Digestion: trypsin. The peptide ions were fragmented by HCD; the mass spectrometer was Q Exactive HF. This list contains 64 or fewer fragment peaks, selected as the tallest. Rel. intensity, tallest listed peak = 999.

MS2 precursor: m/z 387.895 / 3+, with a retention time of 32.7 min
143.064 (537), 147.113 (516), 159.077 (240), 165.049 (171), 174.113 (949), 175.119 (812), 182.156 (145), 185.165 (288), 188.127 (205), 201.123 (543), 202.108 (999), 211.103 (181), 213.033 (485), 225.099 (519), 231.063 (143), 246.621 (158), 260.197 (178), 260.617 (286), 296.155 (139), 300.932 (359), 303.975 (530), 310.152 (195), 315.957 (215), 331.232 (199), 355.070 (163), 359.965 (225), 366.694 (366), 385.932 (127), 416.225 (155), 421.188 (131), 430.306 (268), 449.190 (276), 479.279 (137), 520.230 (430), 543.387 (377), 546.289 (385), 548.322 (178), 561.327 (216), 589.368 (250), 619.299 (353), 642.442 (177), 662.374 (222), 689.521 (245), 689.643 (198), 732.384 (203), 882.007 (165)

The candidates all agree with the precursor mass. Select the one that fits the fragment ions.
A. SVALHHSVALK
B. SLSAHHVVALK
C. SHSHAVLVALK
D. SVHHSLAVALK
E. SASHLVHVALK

C fits best. Matched b and y ions stand at 7 for A, 8 for B, 14 for C, 7 for D and 8 for E.

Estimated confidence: firm, 99%
Matched peaks: 147.113 y1; 260.197 y2; 331.232 y3; 430.306 y4; 543.387 y5; 225.099 b2; 449.190 b4; 520.230 b5; 260.617 b5²⁺; 619.299 b6; 310.152 b6²⁺; 732.384 b7; 366.694 b7²⁺; 416.225 b8²⁺